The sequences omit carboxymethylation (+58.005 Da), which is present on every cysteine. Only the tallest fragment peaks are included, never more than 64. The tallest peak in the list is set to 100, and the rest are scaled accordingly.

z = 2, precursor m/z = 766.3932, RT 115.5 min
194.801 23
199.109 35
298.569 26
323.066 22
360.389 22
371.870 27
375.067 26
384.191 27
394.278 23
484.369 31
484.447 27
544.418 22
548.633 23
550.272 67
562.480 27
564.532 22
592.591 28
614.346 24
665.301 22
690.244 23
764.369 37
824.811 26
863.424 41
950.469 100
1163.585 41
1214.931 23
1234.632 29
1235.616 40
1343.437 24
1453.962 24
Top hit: VPTANVSVVDLTCR
Confidence in the match: very strong
Mods: only the fixed ones | Monoisotopic mass: 1530.7712 Da | Precursor error: +0.4 ppm | Explained intensity: 35% | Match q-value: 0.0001 | Neutral mass: 1530.772 Da | Order not shown by the fragments: V1-T3, N5-V6, S7-V8, L11-R14
Assigned peaks:
ion	m/z
internal-PTAN	384.191
y4	550.272
y5	665.301
y6	764.369
y8	950.469
y10	1163.585
y11	1234.632

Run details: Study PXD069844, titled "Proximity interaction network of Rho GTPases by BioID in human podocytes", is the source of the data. Organism(s): Homo sapiens. Sample details: material: immortalized podocytes, streptavidin pulldown; treatment: BioID bait Cdc42; genotype: nucleotide-free mutant. The protease here was trypsin. These spectra were measured on Orbitrap Fusion.